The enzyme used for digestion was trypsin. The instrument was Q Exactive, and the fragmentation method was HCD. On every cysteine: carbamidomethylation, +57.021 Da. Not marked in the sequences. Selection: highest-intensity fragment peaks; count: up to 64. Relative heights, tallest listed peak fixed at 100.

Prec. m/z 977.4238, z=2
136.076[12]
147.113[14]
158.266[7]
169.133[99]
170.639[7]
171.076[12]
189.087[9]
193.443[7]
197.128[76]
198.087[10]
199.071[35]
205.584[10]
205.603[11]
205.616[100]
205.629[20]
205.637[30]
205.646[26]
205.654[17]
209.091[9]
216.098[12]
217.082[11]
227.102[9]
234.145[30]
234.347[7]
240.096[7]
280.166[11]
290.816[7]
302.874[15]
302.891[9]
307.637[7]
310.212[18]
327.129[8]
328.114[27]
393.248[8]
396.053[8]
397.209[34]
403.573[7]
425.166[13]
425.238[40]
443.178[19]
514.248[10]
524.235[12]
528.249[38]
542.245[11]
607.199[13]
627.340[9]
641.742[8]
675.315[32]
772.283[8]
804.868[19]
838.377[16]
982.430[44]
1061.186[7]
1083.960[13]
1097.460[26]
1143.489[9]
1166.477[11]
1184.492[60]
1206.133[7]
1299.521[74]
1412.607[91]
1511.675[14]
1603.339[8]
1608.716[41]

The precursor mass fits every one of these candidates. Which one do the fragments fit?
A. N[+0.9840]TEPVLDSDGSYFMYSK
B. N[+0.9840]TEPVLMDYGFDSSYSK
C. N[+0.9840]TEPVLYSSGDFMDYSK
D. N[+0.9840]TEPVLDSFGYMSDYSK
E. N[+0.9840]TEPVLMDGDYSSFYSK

A, i.e. N[+0.9840]TEPVLDSDGSYFMYSK.

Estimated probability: 98%
What each peak is: 136.076 is imm(Y), 147.113 is y1, 169.133 is int PV-CO, 189.087 is a2, 197.128 is int PV, 199.071 is b2-H2O, 209.091 is int EP-H2O, 217.082 is b2, 227.102 is int EP, 234.145 is y2, 310.212 is int PVL, 328.114 is b3-H2O, 397.209 is y3, 425.166 is b4-H2O, 425.238 is int PVLD, 443.178 is b4, 514.248 is a5, 524.235 is b5-H2O, 528.249 is y4, 542.245 is b5, 641.742 is y11-NH3 2+, 675.315 is y5, 804.868 is y14 2+, 838.377 is y6, 982.430 is y8, 1097.460 is y9, 1166.477 is y10-H2O, 1184.492 is y10, 1299.521 is y11, 1412.607 is y12, 1511.675 is y13, 1608.716 is y14